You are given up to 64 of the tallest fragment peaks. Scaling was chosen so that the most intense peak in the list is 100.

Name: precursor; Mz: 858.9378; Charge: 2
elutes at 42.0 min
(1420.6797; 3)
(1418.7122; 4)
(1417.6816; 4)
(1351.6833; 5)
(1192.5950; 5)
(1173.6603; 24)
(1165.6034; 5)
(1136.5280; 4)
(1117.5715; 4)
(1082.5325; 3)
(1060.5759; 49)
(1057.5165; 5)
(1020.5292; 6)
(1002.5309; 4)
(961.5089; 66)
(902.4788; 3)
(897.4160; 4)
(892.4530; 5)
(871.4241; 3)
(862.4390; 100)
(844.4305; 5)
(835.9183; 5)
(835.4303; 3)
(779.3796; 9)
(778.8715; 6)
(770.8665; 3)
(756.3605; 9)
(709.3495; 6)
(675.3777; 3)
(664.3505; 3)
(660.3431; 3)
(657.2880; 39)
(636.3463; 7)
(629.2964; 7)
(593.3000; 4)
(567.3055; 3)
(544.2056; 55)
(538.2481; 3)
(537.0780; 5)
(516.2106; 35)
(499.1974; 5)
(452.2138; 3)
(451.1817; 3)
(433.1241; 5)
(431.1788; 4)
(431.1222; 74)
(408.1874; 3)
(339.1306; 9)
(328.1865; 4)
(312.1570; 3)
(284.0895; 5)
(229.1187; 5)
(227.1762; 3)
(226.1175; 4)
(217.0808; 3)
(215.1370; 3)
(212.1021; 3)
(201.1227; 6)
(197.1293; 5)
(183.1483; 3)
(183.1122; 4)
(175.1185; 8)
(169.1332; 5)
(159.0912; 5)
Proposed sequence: [-17.0265]-QGDM[+15.9949]LLVVPEGYAAVR [very strong]
Calculated monoisotopic mass: 1715.8553 Da | Error: +3.4 ppm | Matched intensity: 71% | Cleavages seen: 8 of 15 | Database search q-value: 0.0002 | Neutral mass: 1715.861 Da
Assigned peaks: 169.1332 = internal VP-28; 175.1185 = y1; 197.1293 = internal VP; 227.1762 = internal LL; 284.0895 = b3; 431.1222 = b4; 516.2106 = a5; 544.2056 = b5; 629.2964 = a6; 636.3463 = y6; 657.2880 = b6; 756.3605 = b7; 844.4305 = y8-18; 862.4390 = y8; 961.5089 = y9; 1060.5759 = y10; 1173.6603 = y11

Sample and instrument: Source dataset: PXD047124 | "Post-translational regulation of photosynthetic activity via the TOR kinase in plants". Sample source (organism): Nicotiana benthamiana. Conditions of this sample: material: leaf. Cleaved with trypsin. The instrument in this experiment was Q Exactive; ions were fragmented by HCD.